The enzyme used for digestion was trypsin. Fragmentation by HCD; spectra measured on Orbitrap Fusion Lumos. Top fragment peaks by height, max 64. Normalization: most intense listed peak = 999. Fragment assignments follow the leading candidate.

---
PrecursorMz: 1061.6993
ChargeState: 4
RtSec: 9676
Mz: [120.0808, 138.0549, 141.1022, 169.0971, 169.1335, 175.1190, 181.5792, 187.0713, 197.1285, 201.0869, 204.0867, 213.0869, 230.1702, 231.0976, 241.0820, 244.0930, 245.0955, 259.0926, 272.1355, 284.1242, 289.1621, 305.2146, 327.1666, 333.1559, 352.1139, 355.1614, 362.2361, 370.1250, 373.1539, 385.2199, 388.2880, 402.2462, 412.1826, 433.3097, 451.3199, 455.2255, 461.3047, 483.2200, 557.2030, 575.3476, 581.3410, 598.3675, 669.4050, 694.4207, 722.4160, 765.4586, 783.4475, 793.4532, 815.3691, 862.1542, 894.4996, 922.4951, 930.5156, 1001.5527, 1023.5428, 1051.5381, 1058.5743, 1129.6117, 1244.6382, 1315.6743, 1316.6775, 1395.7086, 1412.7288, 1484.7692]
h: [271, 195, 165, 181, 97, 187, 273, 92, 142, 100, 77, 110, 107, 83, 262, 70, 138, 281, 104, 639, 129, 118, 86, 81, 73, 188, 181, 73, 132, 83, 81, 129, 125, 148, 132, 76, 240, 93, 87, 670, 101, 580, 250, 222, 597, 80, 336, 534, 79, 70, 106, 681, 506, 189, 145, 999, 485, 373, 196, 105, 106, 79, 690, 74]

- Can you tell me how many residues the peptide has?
  Its length is 36 residues.

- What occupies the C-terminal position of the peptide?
  Arginine (R).

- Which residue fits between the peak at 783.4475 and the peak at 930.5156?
  Taking the difference yields 147.0681, in agreement with phenylalanine (F), residue mass 147.0684.

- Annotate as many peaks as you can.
  175.1190	y1
289.1621	y2
402.2462	y3
598.3675	y5
669.4050	y6
783.4475	y7
930.5156	y8
1001.5527	y9
1058.5743	y10
1129.6117	y11
1244.6382	y12
1315.6743	y13
1412.7288	y14
362.2361	b1
461.3047	b2
575.3476	b3
722.4160	b4
793.4532	b5
922.4951	b6
1051.5381	b7
272.1355	y2-17
385.2199	y3-17
581.3410	y5-17
1395.7086	y14-17
433.3097	a2
694.4207	a4
765.4586	a5
894.4996	a6
1023.5428	a7
141.1022	AP-28 internal
169.0971	AP internal
169.1335	PV-28 internal
187.0713	GE internal
197.1285	PV internal
201.0869	AE internal
231.0976	EE-28 internal
241.0820	EE-18 internal
244.0930	DAG internal
245.0955	PM[+15.9949] internal
259.0926	EE internal
284.1242	PAD internal
333.1559	NFA internal
355.1614	APAD internal
373.1539	PM[+15.9949]Q internal
412.1826	PADAG internal
483.2200	PADAGA internal
120.0808	immonium F
305.2146	tag ion
1316.6775	y13 iso1

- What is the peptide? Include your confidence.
  1. [+304.2071]-GVNFAEEPM[+15.9949]QS[+79.9663]DS[+79.9663]EDGEEEEAAPADAGAFNAPVINR: high

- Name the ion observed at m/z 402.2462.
  That's y3 at m/z 402.2462, in other words the last 3 residues (INR), charge 1+.

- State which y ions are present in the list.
  y1, y2, y3, y5, y6, y7, y8, y9, y10, y11, y12, y13 and y14.

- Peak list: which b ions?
  b1, b2, b3, b4, b5, b6 and b7.

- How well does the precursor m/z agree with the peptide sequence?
  Expected m/z 1061.6966; deviation +2.5 ppm.